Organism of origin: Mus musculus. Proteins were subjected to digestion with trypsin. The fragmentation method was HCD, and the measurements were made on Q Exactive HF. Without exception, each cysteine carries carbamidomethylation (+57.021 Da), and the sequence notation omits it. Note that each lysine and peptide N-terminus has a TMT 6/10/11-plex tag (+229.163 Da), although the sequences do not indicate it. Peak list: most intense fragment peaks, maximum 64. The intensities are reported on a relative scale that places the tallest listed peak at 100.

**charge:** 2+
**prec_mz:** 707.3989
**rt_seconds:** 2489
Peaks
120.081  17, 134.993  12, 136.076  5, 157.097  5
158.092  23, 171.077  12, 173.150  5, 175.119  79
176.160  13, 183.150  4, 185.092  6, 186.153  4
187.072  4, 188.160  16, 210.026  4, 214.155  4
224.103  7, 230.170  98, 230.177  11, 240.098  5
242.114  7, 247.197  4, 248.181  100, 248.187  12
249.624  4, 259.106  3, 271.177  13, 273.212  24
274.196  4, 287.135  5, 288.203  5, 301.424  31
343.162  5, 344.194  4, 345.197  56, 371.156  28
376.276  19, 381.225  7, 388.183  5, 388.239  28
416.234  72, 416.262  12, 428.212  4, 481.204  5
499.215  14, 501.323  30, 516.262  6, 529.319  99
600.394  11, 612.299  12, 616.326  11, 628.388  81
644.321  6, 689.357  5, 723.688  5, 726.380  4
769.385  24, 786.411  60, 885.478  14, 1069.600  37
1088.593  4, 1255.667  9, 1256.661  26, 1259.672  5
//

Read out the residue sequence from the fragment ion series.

The neutral mass is 1412.783 Da for the 2+ precursor at m/z 707.3989.

Stepping through the y ions from the C-terminus, beginning from water plus a proton (19.018):
y1 175.119: +156.101 = R
y2 288.203: +113.084 = L/I
y3 416.262: +128.059 = Q
y ion 689.357: +273.095 = a gap that fits C(+57.02) + L/I, or S + W (order open)
y ion 786.411: +97.054 = P
y ion 885.478: +99.067 = V
y ion 1069.600: +184.122 = a gap that fits A + L/I (order open)
Mass difference, last y ion to MH+: 344.19 = D with the terminal +229.16

b series from the N-terminal end, starting value H+ (1.007):
b1 345.197: +344.190 = D with the terminal +229.16
b2 416.234: +71.037 = A
b3 529.319: +113.085 = L/I
b4 628.388: +99.069 = V

These singly charged ions give only part of the sequence: DALVP[273.095 Da]QLR. Read L as L or I.

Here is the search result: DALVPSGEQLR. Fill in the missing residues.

273.095 Da is SGE, whose residues add up to 273.096.
Calculated mass 1412.783 Da; observed 1412.783 Da.

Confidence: near certain
Marked peaks: 157.097 = internal-PS-CO, 158.092 = y_1-NH3, 175.119 = y_1, 185.092 = internal-PS, 187.072 = internal-GE, 224.103 = internal-PSG-H2O, 230.170 = whole tag, 242.114 = internal-PSG, 271.177 = y_2-NH3, 288.203 = y_2, 345.197 = b_1, 371.156 = internal-PSGE, 388.239 = a_2, 416.234 = b_2, 416.262 = y_3, 428.212 = internal-GEQL, 499.215 = internal-PSGEQ, 501.323 = a_3, 529.319 = b_3, 600.394 = a_4, 612.299 = internal-PSGEQL, 628.388 = b_4, 689.357 = y_6, 769.385 = y_7-NH3, 786.411 = y_7, 885.478 = y_8, 1069.600 = y_10